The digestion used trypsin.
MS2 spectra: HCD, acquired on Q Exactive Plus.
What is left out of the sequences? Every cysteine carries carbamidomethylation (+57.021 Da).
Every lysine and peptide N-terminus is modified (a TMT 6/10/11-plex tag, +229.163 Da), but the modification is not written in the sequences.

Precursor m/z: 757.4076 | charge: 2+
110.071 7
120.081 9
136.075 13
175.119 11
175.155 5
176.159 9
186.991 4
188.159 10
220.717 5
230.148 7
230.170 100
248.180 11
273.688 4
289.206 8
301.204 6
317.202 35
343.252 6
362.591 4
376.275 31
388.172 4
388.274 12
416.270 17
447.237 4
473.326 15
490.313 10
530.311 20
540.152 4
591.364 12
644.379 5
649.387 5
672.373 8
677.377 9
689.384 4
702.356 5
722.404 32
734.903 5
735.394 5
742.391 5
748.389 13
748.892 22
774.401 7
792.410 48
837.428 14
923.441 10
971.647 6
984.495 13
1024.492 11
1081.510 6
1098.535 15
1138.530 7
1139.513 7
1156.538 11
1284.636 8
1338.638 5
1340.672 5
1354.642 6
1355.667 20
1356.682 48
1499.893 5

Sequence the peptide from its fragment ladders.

Neutral mass 1512.801 Da (precursor m/z 757.4076, 2+).

y-ion ladder, read starting at the C-terminus, from H2O plus a proton (19.018):
y1 376.275: +357.257 = K(+229.16)
y2 490.313: +114.038 = N
y3 591.364: +101.051 = T
y4 722.404: +131.040 = M
y5 837.428: +115.024 = D
y6 984.495: +147.067 = F
y7 1098.535: +114.040 = N
From the last y ion to the intact peptide (MH+): 415.27 = possibly S + V, after taking off the terminal +229.16 (order not shown)

The b ladder begins at 1.007 (a proton) and is read from the N-terminus:
b1 317.202: +316.195 = S with the terminal +229.16
b2 416.270: +99.068 = V
b3 530.311: +114.041 = N
b4 677.377: +147.066 = F
b5 792.410: +115.033 = D
b6 923.441: +131.031 = M
b7 1024.492: +101.051 = T
b8 1138.530: +114.038 = N
Subtracting water and the last b ion from MH+: 357.27 = K(+229.16)

The peptide comes out as SVNFDMTNK, calculated mass 1512.801 Da.

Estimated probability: 0.99
Fragment matches: {"376.275": "y1", "490.313": "y2", "591.364": "y3", "722.404": "y4", "837.428": "y5", "984.495": "y6", "1098.535": "y7", "317.202": "b1", "416.270": "b2", "530.311": "b3", "677.377": "b4", "792.410": "b5", "923.441": "b6", "1024.492": "b7", "1138.530": "b8", "1081.510": "y7-NH3", "774.401": "b5-H2O", "289.206": "a1", "388.274": "a2", "649.387": "a4", "748.389": "p-H2O(2+)", "748.892": "p-NH3(2+)", "120.081": "imm. F", "230.170": "tag ion"}